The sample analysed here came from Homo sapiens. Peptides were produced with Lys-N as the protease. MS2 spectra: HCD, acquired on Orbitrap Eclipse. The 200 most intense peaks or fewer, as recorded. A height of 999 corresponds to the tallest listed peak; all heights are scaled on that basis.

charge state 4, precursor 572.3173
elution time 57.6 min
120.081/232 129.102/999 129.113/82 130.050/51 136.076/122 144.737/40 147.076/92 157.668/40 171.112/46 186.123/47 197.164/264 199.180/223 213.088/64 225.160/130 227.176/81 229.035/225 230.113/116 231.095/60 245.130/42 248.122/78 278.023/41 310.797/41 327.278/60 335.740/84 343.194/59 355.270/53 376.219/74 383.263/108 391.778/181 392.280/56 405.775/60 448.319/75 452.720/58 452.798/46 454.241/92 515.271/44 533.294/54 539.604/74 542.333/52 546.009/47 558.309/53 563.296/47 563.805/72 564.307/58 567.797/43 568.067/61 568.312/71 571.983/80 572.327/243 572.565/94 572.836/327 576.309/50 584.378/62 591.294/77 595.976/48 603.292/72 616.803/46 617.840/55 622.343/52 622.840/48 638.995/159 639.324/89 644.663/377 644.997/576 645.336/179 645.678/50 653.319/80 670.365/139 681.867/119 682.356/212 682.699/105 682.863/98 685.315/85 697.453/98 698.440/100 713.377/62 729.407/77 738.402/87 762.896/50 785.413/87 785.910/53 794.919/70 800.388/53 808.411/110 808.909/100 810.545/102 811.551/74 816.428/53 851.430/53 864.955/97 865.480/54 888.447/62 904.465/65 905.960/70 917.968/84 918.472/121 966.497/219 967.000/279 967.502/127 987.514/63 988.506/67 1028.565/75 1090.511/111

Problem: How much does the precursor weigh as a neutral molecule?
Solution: A neutral mass of 2285.240 Da follows from (m/z − 1.00728) × 4.

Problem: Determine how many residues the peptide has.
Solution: Its length is 21 residues.

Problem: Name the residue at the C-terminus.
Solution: Alanine, symbol A.

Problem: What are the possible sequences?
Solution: KIIPFNRLTIGEGQQHHLGGA (confidence 99%)

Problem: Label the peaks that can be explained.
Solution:
mz,ion
120.08,immonium F
129.11,immonium R
147.08,y(2)
225.16,b(2)-NH3
327.28,a(3)
355.27,b(3)
452.72,y(9)²⁺
454.24,y(5)
515.27,int. PFNR
542.33,b(9)²⁺
563.30,y(16)³⁺
568.07,precursor-NH3⁴⁺
568.31,precursor-NH3⁴⁺+i
591.29,y(6)
644.66,y(18)³⁺
645.00,y(18)³⁺+i
645.34,y(18)³⁺+2i
682.36,y(19)³⁺
729.41,int. PFNRLT
917.97,y(17)²⁺
918.47,y(17)²⁺+i
966.50,y(18)²⁺
967.00,y(18)²⁺+i
967.50,y(18)²⁺+2i
1090.51,y(11)

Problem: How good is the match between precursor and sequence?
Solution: That is an error of +0.4 ppm, since the calculated m/z is 572.3171.